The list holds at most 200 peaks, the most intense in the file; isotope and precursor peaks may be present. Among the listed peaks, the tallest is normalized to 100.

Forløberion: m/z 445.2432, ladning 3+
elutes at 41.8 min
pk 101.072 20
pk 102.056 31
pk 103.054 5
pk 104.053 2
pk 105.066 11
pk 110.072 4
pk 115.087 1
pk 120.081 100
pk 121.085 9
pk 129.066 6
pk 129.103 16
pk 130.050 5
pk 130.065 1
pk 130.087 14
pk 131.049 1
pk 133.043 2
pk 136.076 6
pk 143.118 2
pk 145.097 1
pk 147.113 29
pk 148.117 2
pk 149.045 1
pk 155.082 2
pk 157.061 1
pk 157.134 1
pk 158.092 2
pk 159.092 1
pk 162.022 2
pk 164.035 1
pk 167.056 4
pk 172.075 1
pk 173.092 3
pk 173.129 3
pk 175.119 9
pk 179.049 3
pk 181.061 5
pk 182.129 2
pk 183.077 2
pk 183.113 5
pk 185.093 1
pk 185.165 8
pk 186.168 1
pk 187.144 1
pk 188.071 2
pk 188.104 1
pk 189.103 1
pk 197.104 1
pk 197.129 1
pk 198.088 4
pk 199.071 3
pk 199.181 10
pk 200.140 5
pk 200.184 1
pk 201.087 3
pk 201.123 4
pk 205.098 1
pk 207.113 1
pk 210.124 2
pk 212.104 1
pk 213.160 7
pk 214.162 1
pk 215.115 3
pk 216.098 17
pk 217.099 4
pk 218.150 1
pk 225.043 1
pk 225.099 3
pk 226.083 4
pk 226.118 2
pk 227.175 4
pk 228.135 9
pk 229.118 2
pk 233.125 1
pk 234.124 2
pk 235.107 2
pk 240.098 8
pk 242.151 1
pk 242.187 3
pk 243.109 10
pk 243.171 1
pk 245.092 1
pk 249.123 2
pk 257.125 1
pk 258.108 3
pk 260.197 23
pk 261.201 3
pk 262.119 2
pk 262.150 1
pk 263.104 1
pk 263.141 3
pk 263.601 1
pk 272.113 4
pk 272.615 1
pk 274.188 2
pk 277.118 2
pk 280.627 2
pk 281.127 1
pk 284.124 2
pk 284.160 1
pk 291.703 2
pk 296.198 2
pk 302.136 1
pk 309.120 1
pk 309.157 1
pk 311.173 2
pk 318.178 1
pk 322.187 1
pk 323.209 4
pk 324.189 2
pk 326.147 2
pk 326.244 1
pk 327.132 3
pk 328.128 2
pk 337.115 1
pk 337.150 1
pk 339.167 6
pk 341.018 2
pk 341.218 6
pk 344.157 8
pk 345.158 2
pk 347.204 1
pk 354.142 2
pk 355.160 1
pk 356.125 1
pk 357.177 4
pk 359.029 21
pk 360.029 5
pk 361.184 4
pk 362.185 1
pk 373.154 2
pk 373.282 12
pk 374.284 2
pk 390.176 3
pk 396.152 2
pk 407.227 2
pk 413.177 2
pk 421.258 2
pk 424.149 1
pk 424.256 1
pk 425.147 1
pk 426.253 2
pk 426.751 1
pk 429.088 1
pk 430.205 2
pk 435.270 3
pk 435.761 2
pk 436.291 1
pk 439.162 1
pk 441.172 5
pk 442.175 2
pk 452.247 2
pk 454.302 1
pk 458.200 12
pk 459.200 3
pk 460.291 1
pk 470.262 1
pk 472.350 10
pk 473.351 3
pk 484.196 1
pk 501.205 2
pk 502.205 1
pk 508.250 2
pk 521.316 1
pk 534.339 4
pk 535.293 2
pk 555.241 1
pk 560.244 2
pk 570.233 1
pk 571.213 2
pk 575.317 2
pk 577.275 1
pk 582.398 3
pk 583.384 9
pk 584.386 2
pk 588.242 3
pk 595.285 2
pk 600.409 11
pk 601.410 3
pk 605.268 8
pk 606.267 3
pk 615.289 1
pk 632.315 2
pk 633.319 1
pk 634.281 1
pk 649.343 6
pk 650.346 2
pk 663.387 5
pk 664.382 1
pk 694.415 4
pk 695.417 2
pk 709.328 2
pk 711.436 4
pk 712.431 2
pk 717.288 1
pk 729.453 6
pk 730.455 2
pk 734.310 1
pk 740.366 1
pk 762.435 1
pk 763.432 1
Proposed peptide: SQQNFEQVILK - 99%
Modifications: none; Formula: C59H96N16O19; Calculated mass: 1332.7038 Da; Explained intensity: 62%; Backbone bonds with an ion: 9 of 10; Residues the ladder does not order: S1-Q2
Explained peaks: [(147.11, "y1"), (260.20, "y2"), (373.28, "y3"), (187.14, "y3++"), (472.35, "y4"), (600.41, "y5"), (729.45, "y6"), (216.10, "b2"), (344.16, "b3"), (458.20, "b4"), (605.27, "b5"), (734.31, "b6"), (129.10, "y1-H2O"), (130.09, "y1-NH3"), (242.19, "y2-H2O"), (243.17, "y2-NH3"), (583.38, "y5-NH3"), (711.44, "y6-H2O"), (712.43, "y6-NH3"), (198.09, "b2-H2O"), (199.07, "b2-NH3"), (326.15, "b3-H2O"), (327.13, "b3-NH3"), (441.17, "b4-NH3"), (588.24, "b5-NH3"), (717.29, "b6-NH3"), (188.10, "a2"), (430.21, "a4"), (577.28, "a5"), (185.17, "int(VI-CO)"), (199.18, "int(IL-CO)"), (200.14, "int(QV-CO)"), (213.16, "int(VI)"), (215.12, "int(QN-CO)"), (227.18, "int(IL)"), (228.14, "int(QV)"), (234.12, "int(NF-CO)"), (240.10, "int(EQ-H2O)"), (243.11, "int(QN)"), (249.12, "int(FE-CO)"), (257.13, "int(QQ)"), (258.11, "int(EQ)"), (262.12, "int(NF)"), (277.12, "int(FE)"), (326.24, "int(VIL)"), (339.17, "int(EQV-H2O)"), (341.22, "int(QVI)"), (357.18, "int(EQV)"), (390.18, "int(QNF)"), (454.30, "int(QVIL)"), (470.26, "int(EQVI)"), (101.07, "imm Q"), (102.06, "imm E"), (120.08, "imm F"), (121.09, "imm F iso1"), (148.12, "y1 iso1"), (186.17, "int(VI-CO) iso1"), (200.18, "int(IL-CO) iso1"), (214.16, "int(VI) iso1"), (261.20, "y2 iso1"), (345.16, "b3 iso1"), (374.28, "y3 iso1"), (442.18, "b4-NH3 iso1"), (459.20, "b4 iso1"), (473.35, "y4 iso1"), (584.39, "y5-NH3 iso1"), (601.41, "y5 iso1"), (606.27, "b5 iso1"), (730.46, "y6 iso1")]

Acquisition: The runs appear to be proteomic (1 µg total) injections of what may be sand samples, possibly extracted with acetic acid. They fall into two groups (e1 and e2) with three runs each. The protease used was trypsin. Fragmentation = HCD.